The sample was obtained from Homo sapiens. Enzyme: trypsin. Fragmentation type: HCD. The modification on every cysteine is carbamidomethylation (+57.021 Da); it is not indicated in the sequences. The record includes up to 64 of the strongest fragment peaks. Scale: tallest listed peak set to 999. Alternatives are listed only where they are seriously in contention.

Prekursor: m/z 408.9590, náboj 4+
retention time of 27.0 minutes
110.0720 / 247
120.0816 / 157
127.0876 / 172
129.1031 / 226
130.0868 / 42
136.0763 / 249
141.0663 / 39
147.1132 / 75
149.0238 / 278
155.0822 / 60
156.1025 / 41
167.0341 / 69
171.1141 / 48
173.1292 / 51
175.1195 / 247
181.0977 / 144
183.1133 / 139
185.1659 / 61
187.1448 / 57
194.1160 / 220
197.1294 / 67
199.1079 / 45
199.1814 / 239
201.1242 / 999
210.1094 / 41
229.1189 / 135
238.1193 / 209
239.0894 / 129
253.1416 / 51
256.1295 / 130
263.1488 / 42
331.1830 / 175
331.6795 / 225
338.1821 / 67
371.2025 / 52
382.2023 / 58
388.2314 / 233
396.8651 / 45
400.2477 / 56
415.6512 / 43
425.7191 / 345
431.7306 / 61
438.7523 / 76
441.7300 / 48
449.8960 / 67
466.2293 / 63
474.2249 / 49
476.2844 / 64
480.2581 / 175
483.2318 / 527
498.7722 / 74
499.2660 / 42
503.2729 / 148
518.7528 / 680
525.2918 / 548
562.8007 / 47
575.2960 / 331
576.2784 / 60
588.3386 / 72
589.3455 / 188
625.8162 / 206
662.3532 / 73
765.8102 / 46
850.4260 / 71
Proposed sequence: DLGPTLAN[Deamidated]STHHNVR
ID confidence: firm, 99%
Mods: deamidation on N8
Precursor mass error: +3.2 ppm
Protein's organism: Homo sapiens
Observed mass: 1631.807 Da
Matched peaks:
110.0720 / 247 <immonium H>
120.0816 / 157 <n/a>
127.0876 / 172 <internal GP-CO>
129.1031 / 226 <n/a>
130.0868 / 42 <n/a>
136.0763 / 249 <n/a>
141.0663 / 39 <n/a>
147.1132 / 75 <n/a>
149.0238 / 278 <n/a>
155.0822 / 60 <internal GP>
156.1025 / 41 <n/a>
167.0341 / 69 <n/a>
171.1141 / 48 <internal LG>
173.1292 / 51 <n/a>
175.1195 / 247 <y1>
181.0977 / 144 <internal PT-H2O>
183.1133 / 139 <n/a>
185.1659 / 61 <n/a>
187.1448 / 57 <n/a>
194.1160 / 220 <n/a>
197.1294 / 67 <n/a>
199.1079 / 45 <internal PT>
199.1814 / 239 <n/a>
201.1242 / 999 <a2>
210.1094 / 41 <n/a>
229.1189 / 135 <b2>
238.1193 / 209 <internal GPT-H2O>
239.0894 / 129 <n/a>
253.1416 / 51 <n/a>
256.1295 / 130 <internal GPT>
263.1488 / 42 <y4++>
331.1830 / 175 <n/a>
331.6795 / 225 <y5++>
338.1821 / 67 <n/a>
371.2025 / 52 <y3-NH3>
382.2023 / 58 <y6++>
388.2314 / 233 <y3>
396.8651 / 45 <n/a>
400.2477 / 56 <n/a>
415.6512 / 43 <n/a>
425.7191 / 345 <y7++>
431.7306 / 61 <n/a>
438.7523 / 76 <n/a>
441.7300 / 48 <n/a>
449.8960 / 67 <y12+++>
466.2293 / 63 <b5-H2O>
474.2249 / 49 <y8-H2O++>
476.2844 / 64 <n/a>
480.2581 / 175 <n/a>
483.2318 / 527 <y8++>
498.7722 / 74 <n/a>
499.2660 / 42 <n/a>
503.2729 / 148 <n/a>
518.7528 / 680 <y9++>
525.2918 / 548 <y4>
562.8007 / 47 <n/a>
575.2960 / 331 <y10++>
576.2784 / 60 <n/a>
588.3386 / 72 <n/a>
589.3455 / 188 <n/a>
625.8162 / 206 <y11++>
662.3532 / 73 <y5>
765.8102 / 46 <n/a>
850.4260 / 71 <y7>